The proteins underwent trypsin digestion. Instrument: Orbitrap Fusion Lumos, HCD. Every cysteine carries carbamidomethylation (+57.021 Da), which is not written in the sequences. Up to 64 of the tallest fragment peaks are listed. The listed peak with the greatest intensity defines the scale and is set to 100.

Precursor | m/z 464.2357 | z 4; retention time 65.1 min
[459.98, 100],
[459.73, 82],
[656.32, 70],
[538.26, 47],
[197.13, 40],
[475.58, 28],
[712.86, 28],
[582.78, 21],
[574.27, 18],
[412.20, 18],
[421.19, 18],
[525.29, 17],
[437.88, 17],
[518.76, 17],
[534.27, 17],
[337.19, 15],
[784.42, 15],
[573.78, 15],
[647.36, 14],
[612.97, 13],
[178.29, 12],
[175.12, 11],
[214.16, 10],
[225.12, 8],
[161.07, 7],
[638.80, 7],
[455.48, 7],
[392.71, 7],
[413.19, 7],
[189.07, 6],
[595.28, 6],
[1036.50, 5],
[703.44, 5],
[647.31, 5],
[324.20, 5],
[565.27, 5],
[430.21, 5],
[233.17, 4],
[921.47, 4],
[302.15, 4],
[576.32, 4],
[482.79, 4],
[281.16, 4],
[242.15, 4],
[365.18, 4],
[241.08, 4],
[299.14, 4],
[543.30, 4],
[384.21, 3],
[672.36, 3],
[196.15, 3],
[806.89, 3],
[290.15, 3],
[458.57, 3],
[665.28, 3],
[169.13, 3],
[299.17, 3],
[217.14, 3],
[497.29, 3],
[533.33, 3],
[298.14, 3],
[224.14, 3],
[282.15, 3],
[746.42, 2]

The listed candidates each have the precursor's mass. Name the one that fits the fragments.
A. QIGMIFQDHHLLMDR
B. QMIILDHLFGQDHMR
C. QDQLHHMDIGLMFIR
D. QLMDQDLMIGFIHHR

Final answer: A, QIGMIFQDHHLLMDR.

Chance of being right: 99%
Marked peaks: 175.12 = y1, 290.15 = y2, 421.19 = y3, 534.27 = y4, 647.36 = y5, 784.42 = y6, 392.71 = y6++, 921.47 = y7, 1036.50 = y8, 518.76 = y8++, 582.78 = y9++, 656.32 = y10++, 437.88 = y10+++, 712.86 = y11++, 475.58 = y11+++, 806.89 = y13++, 538.26 = y13+++, 242.15 = b2, 299.17 = b3, 430.21 = b4, 543.30 = b5, 573.78 = y9-H2O++, 574.27 = y9-NH3++, 647.31 = y10-H2O++, 224.14 = b2-H2O, 225.12 = b2-NH3, 281.16 = b3-H2O, 282.15 = b3-NH3, 412.20 = b4-H2O, 413.19 = b4-NH3, 525.29 = b5-H2O, 672.36 = b6-H2O, 595.28 = b10-H2O++, 214.16 = a2, 459.73 = precursor-H2O++++, 459.98 = precursor-NH3++++, 161.07 = internal GM-CO, 189.07 = internal GM, 302.15 = internal IGM